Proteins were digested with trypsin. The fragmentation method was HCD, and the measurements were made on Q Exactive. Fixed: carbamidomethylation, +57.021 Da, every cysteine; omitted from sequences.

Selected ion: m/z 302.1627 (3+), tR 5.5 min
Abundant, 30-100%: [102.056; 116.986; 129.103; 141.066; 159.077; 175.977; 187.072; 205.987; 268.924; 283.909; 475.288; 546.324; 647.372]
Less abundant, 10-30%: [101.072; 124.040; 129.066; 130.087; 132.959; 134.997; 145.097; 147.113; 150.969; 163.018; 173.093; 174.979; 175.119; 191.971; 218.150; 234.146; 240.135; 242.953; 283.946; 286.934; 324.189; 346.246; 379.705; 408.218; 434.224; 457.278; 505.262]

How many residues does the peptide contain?
The peptide has 9 residues.

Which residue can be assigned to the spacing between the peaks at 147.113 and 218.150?
Spacing 71.037 -> alanine (A), residue mass 71.037.

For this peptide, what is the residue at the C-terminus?
It is lysine (K).

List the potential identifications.
1) AGETAEKAK (prob. 99%)

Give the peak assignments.
a2 101.072; Imm-E 102.056; b2 129.066; y1-H2O 129.103; y1-NH3 130.087; y1 147.113; y2 218.150; y6 2+ 324.189; y3 346.246; y7-H2O 2+ 379.705; y8-H2O 2+ 408.218; y4-H2O 457.278; y4 475.288; y5 546.324; y6 647.372